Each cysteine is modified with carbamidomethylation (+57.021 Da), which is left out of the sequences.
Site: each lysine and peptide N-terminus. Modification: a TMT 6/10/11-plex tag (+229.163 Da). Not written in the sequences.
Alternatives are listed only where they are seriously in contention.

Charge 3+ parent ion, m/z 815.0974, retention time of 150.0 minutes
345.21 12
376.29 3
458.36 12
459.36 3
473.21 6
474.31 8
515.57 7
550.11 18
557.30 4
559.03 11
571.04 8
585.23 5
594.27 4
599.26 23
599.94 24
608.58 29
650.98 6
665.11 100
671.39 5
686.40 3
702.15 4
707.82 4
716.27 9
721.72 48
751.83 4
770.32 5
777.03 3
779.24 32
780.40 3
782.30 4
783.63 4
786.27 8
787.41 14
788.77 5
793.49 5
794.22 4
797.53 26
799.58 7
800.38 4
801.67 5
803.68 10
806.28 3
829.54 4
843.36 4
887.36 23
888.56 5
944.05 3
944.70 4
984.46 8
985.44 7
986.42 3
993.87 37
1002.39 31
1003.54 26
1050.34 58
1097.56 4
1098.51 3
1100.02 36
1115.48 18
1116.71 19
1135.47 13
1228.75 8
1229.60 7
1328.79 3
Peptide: FHVDWDSVLIDTDNVIVAR
Confidence: 99%
Next best: none found
Molecular formula: C108[13C]4H172N27[15N]O33; Mass error: -1.7 ppm; Backbone bonds with an ion: 13 of 18; Source protein: Inactive dipeptidyl peptidase 10 (Dpp10, Q6NXK7); Position in protein: 581-599; Protein's organism: Mus musculus; Measured neutral mass: 2442.270 Da
Fragment ions:
345.21	y3
458.36	y4
459.36	y4 13C
557.30	y5
559.03	b7^2+
585.23	a3
608.58	b8^2+
665.11	b9^2+
671.39	y6
707.82	y13^2+
721.72	b10^2+
779.24	b11^2+
786.27	y7
829.54	b12^2+
887.36	y8
888.56	y8 13C
944.05	b14^2+
984.46	b15-18^2+ or y9-18
993.87	b15^2+
1002.39	y9
1050.34	b16^2+
1100.02	b17^2+
1115.48	y10
1135.47	b18^2+
1228.75	y11
1229.60	y11 13C

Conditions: Species of origin: Mus musculus. Hippocampus lysis, trypsin digestion, TMT 10-plex labelling, pooling, C18 cleanup, sequential TiO2/Fe-NTA phosphoenrichment (flow-through for total proteome), high-pH reversed-phase fractionation; DDA on Orbitrap Eclipse with HCD MS2 or SPS MS3. Experimental condition: strain: C57BL/6J background; material: hippocampus; time: postnatal day 20; extract: total proteome (phospho-enrichment flow-through), high-pH reversed-phase fraction; tmt mix: 5 control and 5 Ndr1/2 double knockout hippocampi; fraction: high-pH fraction 4. The peptides result from digestion with trypsin. Fragmentation was carried out by CID, with Orbitrap Eclipse as the instrument. Fragment m/z values are accurate only to about 0.5.